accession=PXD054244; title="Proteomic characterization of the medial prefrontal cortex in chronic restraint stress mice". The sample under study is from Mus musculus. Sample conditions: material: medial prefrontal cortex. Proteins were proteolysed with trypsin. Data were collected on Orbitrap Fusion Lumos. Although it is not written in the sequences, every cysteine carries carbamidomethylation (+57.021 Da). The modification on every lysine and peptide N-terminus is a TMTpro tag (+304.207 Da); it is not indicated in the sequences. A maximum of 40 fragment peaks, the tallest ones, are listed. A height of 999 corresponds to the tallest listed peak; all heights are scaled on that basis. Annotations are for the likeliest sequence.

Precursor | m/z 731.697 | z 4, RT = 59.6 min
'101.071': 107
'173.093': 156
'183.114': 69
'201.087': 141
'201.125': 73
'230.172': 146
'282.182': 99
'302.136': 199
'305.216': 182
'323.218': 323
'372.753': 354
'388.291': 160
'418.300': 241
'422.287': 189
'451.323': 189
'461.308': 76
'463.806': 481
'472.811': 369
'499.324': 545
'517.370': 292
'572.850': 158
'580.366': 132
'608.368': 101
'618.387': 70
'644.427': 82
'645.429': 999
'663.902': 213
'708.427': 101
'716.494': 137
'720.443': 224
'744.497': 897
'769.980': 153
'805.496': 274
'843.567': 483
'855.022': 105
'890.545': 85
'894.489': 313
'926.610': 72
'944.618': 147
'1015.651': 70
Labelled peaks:
| m/z | ion |
|---|---|
| 451.32 | y1 |
| 580.37 | y2 |
| 708.43 | y3 |
| 894.49 | y5 |
| 663.90 | y6++ |
| 720.44 | y7++ |
| 769.98 | y8++ |
| 805.50 | y9++ |
| 890.55 | y11++ |
| 418.30 | b1 |
| 517.37 | b2 |
| 645.43 | b3 |
| 744.50 | b4 |
| 843.57 | b5 |
| 944.62 | b6 |
| 1015.65 | b7 |
| 926.61 | b6-H2O |
| 173.09 | internal TA |
| 183.11 | internal VT-H2O |
| 201.09 | internal AE |
| 201.13 | internal VT |
| 302.14 | internal TAE |
| 101.07 | immonium Q |
| 305.22 | intact tag |
Rank 1: IVQVVTAEAVAVLKGEQEK
Confidence in the match: 99%
Modified residues: only the fixed ones
Matched intensity: 63%
Cleavages seen: 16 of 18
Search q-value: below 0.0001
Species: Mus musculus